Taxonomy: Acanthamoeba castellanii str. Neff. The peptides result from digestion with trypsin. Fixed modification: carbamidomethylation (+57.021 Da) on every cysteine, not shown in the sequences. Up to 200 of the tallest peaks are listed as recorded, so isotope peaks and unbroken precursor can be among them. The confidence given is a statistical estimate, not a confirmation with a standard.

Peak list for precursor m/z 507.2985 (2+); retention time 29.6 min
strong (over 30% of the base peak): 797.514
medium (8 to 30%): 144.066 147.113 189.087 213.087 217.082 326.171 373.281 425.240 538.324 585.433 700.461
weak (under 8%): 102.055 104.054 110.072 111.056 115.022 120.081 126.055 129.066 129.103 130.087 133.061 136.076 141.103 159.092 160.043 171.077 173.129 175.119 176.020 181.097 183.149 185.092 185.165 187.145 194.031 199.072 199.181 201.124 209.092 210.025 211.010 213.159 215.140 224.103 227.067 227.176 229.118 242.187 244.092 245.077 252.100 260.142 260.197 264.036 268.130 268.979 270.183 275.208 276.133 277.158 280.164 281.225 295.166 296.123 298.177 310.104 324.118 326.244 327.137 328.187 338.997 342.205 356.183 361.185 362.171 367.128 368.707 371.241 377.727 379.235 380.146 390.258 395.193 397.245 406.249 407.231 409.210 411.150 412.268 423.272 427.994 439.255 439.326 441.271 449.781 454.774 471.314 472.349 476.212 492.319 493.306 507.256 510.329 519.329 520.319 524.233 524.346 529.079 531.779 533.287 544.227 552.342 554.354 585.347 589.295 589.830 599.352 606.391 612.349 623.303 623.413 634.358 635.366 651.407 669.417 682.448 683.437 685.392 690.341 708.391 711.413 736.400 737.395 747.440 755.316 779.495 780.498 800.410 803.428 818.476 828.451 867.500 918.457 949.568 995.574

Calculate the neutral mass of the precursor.
The value is 1012.582 Da, the product of (m/z − 1.00728) and 2.

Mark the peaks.
147.113: y1+ +K
260.197: y2+ +L
373.281: y3+ +L
472.349: y4+ +V
585.433: y5+ +L
700.461: y6+ +D
797.514: y7+ +P
449.781: y8++ +T
217.082: b2+ +DT
129.103: y1-H2O+
130.087: y1-NH3+
242.187: y2-H2O+
682.448: y6-H2O+
683.437: y6-NH3+
390.258: y7-H2O++
441.271: y8-NH3++
199.072: b2-H2O+
296.123: b3-H2O+
411.150: b4-H2O+
524.233: b5-H2O+
623.303: b6-H2O+
189.087: a2+
185.092: int PD-CO
185.165: int LV-CO
199.181: int LL-CO
201.124: int DL-CO
213.087: int PD
213.159: int LV
227.176: int LL
229.118: int DL
326.171: int PDL
326.244: int LVL
328.187: int DLV
425.240: int PDLV
439.326: int LVLL
538.324: int PDLVL
651.407: int PDLVLL

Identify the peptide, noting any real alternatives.
#1 DTPDLVLLK | 0.99